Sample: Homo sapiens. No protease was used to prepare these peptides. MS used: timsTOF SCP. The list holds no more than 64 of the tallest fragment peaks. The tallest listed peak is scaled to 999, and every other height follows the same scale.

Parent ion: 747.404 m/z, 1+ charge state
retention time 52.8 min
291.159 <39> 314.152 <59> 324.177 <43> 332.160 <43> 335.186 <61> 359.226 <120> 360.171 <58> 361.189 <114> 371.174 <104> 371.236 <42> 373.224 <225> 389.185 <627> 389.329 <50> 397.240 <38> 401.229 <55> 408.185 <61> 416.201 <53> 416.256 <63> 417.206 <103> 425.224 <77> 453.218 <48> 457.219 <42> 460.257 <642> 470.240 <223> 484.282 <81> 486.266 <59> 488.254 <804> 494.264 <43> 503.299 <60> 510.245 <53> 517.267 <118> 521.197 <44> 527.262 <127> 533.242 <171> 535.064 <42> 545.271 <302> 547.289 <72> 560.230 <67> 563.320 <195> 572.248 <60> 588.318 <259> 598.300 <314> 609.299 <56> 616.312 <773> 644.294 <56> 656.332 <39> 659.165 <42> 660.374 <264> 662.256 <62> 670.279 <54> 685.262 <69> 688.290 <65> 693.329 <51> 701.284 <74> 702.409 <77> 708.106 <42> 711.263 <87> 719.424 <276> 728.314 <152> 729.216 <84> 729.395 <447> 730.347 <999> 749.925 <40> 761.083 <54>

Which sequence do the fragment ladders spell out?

From precursor m/z 747.404 and charge 1+, the neutral mass comes to 746.397 Da.

y series | from C-terminus | start H2O + H+ (19.018):
y(n) 359.226: +340.208 = an unresolved gap
y(n) 416.256: +57.030 = G
y(n) 563.320: +147.064 = F
y(n) 660.374: +97.054 = P
What is left from the last y ion to MH+: 87.03 = S

The b series goes from the N-terminus, and its starting value is a proton (1.007):
b(n) 332.160: +331.153 = an unresolved gap
b(n) 389.185: +57.025 = G
b(n) 488.254: +99.069 = V
b(n) 545.271: +57.017 = G
b(n) 616.312: +71.041 = A
From the final b ion to the full peptide (MH+, water subtracted): 113.08 = L/I

The spectrum is assigned to SPFGVGAL, calculated mass 746.396 Da. The steps do not tell L from I, so the letters chosen there are not shown by the ladders.

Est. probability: 99%
Fragment annotation: 332.160 (b3); 359.226 (y4); 361.189 (a4); 371.174 (b4-H2O); 389.185 (b4); 416.256 (y5); 460.257 (a5); 470.240 (b5-H2O); 488.254 (b5); 527.262 (b6-H2O); 545.271 (b6); 563.320 (y6); 588.318 (a7); 598.300 (b7-H2O); 616.312 (b7); 660.374 (y7); 729.395 (p-H2O)